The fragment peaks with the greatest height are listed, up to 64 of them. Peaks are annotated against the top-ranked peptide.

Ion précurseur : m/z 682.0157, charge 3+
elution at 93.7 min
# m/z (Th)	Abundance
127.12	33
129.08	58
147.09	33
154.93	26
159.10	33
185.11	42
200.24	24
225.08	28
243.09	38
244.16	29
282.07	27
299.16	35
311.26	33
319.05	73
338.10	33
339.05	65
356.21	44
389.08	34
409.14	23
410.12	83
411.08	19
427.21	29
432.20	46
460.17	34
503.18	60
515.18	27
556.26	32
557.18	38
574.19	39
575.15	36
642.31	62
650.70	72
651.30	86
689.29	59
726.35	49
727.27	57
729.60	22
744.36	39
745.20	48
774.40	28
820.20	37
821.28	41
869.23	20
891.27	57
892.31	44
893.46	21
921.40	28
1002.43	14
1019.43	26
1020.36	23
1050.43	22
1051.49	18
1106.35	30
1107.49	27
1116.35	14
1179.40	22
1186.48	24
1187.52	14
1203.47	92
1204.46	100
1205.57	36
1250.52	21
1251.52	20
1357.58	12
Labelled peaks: 147.09 -> y1 +K; 319.05 -> y3 +GD; 432.20 -> y4 +L; 503.18 -> y5 +A; 689.29 -> y6 +W; 820.20 -> y7 +M; 891.27 -> y8 +A; 1019.43 -> y9 +Q; 1106.35 -> y10 +S; 1203.47 -> y11 +P; 651.30 -> y12++ +P; 1357.58 -> y13 +G; 243.09 -> b2 +QN; 356.21 -> b3 +I; 427.21 -> b4 +A; 574.19 -> b5 +F; 744.36 -> b7 +LG; 129.08 -> y1-H2O; 1186.48 -> y11-NH3; 225.08 -> b2-H2O; 338.10 -> b3-H2O; 339.05 -> b3-NH3; 409.14 -> b4-H2O; 410.12 -> b4-NH3; 557.18 -> b5-NH3; 726.35 -> b7-H2O; 921.40 -> b9-NH3; 159.10 -> imm. W; 411.08 -> b4-NH3 isotope; 1107.49 -> y10 isotope; 1187.52 -> y11-NH3 isotope
Peptide: QNIAFLGPPSQAMWALGDK (prob. 0.99)
Chemical formula: C93H142N24O26S; Share of listed intensity explained: 54%; Protein match: acetyl-CoA carboxylase (LOC108715603, A0A1L8HZX3); Organism: Xenopus laevis

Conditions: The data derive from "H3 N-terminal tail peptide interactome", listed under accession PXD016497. Sample from Xenopus laevis. The sample: material: egg extract; extract: biotinylated H3.3 N-terminal tail peptide pull-down, streptavidin beads. The digest was prepared with trypsin. Mass spectrometer Orbitrap Fusion, fragmentation HCD. The fragment scans are low resolution (about ±0.5 m/z).